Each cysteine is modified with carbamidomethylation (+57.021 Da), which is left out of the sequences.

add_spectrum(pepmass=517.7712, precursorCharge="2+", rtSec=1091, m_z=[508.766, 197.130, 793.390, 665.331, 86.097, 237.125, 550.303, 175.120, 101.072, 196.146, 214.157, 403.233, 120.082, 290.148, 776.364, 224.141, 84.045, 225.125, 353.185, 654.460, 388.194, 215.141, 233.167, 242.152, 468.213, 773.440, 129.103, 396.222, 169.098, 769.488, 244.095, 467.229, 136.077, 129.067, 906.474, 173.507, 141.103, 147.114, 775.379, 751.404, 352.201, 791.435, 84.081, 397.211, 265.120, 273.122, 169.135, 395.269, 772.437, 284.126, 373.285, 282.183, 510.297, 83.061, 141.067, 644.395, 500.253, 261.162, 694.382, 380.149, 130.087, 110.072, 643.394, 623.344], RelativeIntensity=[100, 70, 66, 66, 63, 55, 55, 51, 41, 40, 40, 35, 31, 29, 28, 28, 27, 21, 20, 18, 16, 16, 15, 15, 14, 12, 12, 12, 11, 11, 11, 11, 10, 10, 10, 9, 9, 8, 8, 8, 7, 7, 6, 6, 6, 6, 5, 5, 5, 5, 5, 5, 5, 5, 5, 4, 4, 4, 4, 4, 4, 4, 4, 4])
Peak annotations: immonium Q-NH3 84.045; immonium L/I 86.097; a1 101.072; immonium F 120.082; y1 175.120; a2 214.157; b2-H2O 224.141; b2-NH3 225.125; int. FL-CO 233.167; b2 242.152; int. QD 244.095; int. FL 261.162; y2-NH3 273.122; y2 290.148; b3-H2O 352.201; b3-NH3 353.185; y6-H2O 2+ 388.194; y3 403.233; b4-H2O 467.229; b4-NH3 468.213; p-H2O 2+ 508.766; y4 550.303; y5 665.331; y6-H2O 775.379; y6-NH3 776.364; y6 793.390; y7 906.474
Ranked matches:
* QLQDFLDR	secure
Modifications: none
Chemical formula: C45H71N13O15
Calculated mass: 1033.5193 Da
Mass error: +8.3 ppm
Intensity explained: 66%
Cleavages seen: 7 of 7
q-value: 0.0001
From protein: Sulfite reductase [NADPH] subunit beta (MET5, P47169)
Protein positions: 625-632

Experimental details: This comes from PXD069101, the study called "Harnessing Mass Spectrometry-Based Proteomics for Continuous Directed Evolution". Origin (species): Saccharomyces cerevisiae. Sample details: method: nano C18 LC, Orbitrap Fusion DDA, label-free. enzyme=trypsin. Peptide fragmentation: HCD.